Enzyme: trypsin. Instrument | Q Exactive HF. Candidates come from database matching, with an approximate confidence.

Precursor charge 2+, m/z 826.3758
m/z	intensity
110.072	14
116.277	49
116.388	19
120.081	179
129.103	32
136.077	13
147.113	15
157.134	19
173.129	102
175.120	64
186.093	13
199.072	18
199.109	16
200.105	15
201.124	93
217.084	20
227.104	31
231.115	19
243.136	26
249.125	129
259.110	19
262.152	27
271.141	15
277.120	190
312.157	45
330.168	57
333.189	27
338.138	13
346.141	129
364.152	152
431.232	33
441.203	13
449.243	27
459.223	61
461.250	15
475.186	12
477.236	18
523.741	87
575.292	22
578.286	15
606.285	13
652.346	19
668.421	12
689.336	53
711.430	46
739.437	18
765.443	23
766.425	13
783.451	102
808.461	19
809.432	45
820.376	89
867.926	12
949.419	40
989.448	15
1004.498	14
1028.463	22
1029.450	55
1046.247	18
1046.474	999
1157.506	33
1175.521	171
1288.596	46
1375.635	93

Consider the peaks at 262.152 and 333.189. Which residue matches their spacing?
The residue matching the gap of 71.037 is alanine (A), residue mass 71.037.

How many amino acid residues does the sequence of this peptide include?
14 amino acid residues.

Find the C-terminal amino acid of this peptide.
Arginine, R.

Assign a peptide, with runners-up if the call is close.
FESLEPEMNNQASR [firm, 99%]

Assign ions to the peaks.
immonium F 120.081
int SL-CO 173.129
y1 175.120
int ES-H2O 199.072
int EP-CO 199.109
int QA 200.105
int SL 201.124
int ES 217.084
int EP 227.104
int LE 243.136
a2 249.125
b2-H2O 259.110
y2 262.152
b2 277.120
int ESL-H2O 312.157
int ESL 330.168
y3 333.189
b3-H2O 346.141
b3 364.152
a4 449.243
b4-H2O 459.223
y4 461.250
b4 477.236
y9 2+ 523.741
y5 575.292
a5 578.286
b5 606.285
y6 689.336
y7 820.376
y8 949.419
y9-H2O 1028.463
y9-NH3 1029.450
y9 1046.474
y10-H2O 1157.506
y10 1175.521
y11 1288.596
y12 1375.635

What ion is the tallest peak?
The ion observed at m/z 1046.474 is y9. It represents the last 9 residues (PEMNNQASR), charge 1+.

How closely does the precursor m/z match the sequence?
m/z calculated: 826.3727. Resulting error: +3.8 ppm.

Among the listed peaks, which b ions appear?
b2, b3, b4 and b5.

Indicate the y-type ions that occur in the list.
y1, y2, y3, y4, y5, y6, y7, y8, y9, y10, y11 and y12.